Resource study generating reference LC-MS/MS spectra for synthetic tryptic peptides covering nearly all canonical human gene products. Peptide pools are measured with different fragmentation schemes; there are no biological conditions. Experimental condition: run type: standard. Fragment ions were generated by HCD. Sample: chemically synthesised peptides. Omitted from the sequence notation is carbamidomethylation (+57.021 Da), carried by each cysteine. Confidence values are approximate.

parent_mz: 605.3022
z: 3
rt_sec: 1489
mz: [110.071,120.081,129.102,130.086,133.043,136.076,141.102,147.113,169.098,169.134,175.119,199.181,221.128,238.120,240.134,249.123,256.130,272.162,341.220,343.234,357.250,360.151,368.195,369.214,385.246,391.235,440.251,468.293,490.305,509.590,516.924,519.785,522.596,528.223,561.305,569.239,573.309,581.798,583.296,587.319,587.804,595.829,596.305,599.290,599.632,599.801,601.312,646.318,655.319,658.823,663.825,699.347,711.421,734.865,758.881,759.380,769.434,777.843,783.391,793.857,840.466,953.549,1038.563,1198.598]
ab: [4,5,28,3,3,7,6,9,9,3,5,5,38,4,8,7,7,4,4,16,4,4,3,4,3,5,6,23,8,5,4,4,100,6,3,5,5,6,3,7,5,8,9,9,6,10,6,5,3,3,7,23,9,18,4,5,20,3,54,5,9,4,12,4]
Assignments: immonium F = 120.08; immonium C(cam) = 133.04; y1 = 175.12; a2 = 221.13; PAA internal = 240.13; b2 = 249.12; PAAQ internal = 368.20; y4 = 468.29; y9++ = 519.79; y14+++ = 522.60; PAAQC internal = 528.22; precursor-H2O+++ = 599.29; precursor-NH3+++ = 599.63; y10++ = 599.80; y11-NH3++ = 655.32; y11++ = 663.83; y12++ = 699.35; y13++ = 734.87; y14++ = 783.39; y9 = 1038.56; y10 = 1198.60
Suggested sequence: TFPAAQCPEESKPPVR
Conf.: 99%
Precursor mass error: +1.0 ppm
Matched intensity: 56%
Bonds covered: 8 of 15
Order taken from the database: T1-F2, P8-K12, P13-V15